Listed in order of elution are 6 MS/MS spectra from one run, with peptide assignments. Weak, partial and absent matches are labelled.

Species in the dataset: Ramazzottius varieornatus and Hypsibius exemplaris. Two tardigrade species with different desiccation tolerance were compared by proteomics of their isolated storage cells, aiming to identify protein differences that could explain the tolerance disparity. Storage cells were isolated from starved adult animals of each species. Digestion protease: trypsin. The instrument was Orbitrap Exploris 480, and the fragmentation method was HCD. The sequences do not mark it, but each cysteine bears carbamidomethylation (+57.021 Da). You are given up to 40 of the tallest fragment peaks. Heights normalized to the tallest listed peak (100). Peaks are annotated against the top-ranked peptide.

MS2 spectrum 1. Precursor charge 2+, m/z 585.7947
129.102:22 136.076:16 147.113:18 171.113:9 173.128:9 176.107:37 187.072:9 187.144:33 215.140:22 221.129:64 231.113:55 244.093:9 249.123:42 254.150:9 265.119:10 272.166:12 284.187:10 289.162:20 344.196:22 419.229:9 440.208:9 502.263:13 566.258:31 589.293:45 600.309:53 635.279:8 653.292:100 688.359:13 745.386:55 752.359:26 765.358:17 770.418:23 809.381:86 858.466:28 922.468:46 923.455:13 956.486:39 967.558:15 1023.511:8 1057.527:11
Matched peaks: 147.113 = y1, 566.258 = y6, 653.292 = y7, 752.359 = y8, 809.381 = y9, 922.468 = y10, 1023.511 = y11, 249.123 = b2, 419.229 = b4, 129.102 = y1-H2O, 502.263 = y6-CH4SO, 589.293 = y7-CH4SO, 635.279 = y7-H2O, 688.359 = y8-CH4SO, 745.386 = y9-CH4SO, 858.466 = y10-CH4SO, 231.113 = b2-H2O, 344.196 = b3-H2O, 221.129 = a2, 171.113 = internal LG, 187.144 = internal TL-CO, 215.140 = internal TL
Proposed peptide: FTLGVSGGSM(+15.99)AK, probability 99%
Modifications: oxidation on M10; Precursor error: -0.2 ppm; Explained intensity: 70%; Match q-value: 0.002; Protein match: 6-phosphogluconolactonase (RvY_18507-1, A0A1D1W620)

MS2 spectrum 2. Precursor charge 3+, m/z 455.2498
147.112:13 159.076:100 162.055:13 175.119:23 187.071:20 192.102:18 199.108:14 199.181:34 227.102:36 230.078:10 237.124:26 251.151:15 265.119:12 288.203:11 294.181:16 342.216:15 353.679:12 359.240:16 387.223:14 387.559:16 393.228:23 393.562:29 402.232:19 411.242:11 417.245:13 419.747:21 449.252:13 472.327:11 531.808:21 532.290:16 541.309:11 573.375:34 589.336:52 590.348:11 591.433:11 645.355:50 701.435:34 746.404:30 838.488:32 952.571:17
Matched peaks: 175.119 = y1, 359.240 = y3, 472.327 = y4, 573.375 = y5, 701.435 = y6, 838.488 = y7, 419.747 = y7++, 589.336 = y10++, 393.228 = y10+++, 187.071 = b2, 342.216 = y3-NH3, 411.242 = y7-NH3++, 531.808 = y9-H2O++, 532.290 = y9-NH3++, 159.076 = a2, 449.252 = p-H2O+++, 199.108 = internal PE-CO, 227.102 = internal PE, 251.151 = internal LH, 393.562 = y10+++ 13C
Proposed peptide: DAPELHQTLLAR, probability 98%
Modifications: none; Precursor error: +1.5 ppm; Explained intensity: 60%; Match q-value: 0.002; Protein match: Choline/carnitine acyltransferase domain-containing protein (RvY_14218-1, A0A1D1VUF6)

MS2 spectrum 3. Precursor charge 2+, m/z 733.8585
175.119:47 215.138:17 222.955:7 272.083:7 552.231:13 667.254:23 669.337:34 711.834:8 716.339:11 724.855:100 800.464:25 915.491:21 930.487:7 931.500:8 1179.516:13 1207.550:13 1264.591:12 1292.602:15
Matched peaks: none
Proposed peptide: unknown

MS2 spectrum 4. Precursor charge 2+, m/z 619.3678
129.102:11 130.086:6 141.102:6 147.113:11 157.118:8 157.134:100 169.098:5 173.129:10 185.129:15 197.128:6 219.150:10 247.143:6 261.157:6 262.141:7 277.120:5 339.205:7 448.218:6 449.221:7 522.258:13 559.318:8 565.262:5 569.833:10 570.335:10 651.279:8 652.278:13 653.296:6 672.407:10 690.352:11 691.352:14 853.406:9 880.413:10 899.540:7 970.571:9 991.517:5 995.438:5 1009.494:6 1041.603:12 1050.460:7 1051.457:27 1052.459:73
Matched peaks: 147.113 = y1, 261.157 = y2, 559.318 = y5, 672.407 = y6, 899.540 = y8, 970.571 = y9, 1041.603 = y10, 569.833 = y11++, 197.128 = b2, 339.205 = b4, 129.102 = y1-H2O, 130.086 = y1-NH3, 570.335 = y11++ 13C
Proposed peptide: VPAANILGQLNK, probability 99%
Modifications: none; Precursor error: +1.6 ppm; Explained intensity: 22%; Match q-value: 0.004; Protein match: Isovaleryl-CoA dehydrogenase, mitochondrial (RvY_04869-1, A0A1D1UZQ1)

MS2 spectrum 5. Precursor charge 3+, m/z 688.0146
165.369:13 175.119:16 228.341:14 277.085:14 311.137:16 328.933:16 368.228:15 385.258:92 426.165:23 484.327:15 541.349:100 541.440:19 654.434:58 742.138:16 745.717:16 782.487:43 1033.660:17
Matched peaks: 175.119 = y1, 385.258 = y3, 484.327 = y4, 541.349 = y5, 654.434 = y6, 782.487 = y7, 368.228 = y3-NH3, 311.137 = b3-H2O, 426.165 = b4-H2O, 277.085 = internal M(+15.99)E
Proposed peptide: EAQDYIGVM(+15.99)EQQLGVPIR, probability 90%
Modifications: oxidation on M9; Precursor error: +0.9 ppm; Explained intensity: 78%; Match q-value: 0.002; Protein match: Adenylosuccinate synthetase (RvY_17755-1, A0A1D1W6Y8)

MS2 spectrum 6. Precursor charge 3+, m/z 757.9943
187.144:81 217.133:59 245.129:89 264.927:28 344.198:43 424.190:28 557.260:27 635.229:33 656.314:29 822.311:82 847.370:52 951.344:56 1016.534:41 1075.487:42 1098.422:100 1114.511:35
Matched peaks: 822.311 = y7, 951.344 = y8, 1098.422 = y9, 847.370 = b8, 1075.487 = b10, 344.198 = y3-H2O
Proposed peptide: VSSSDEELVEVFEDDDDSQK, probability 90%
Modifications: none; Precursor error: +2.7 ppm; Explained intensity: 45%; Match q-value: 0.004; Protein match: Uncharacterized protein (RvY_13645, A0A1D1VNK8)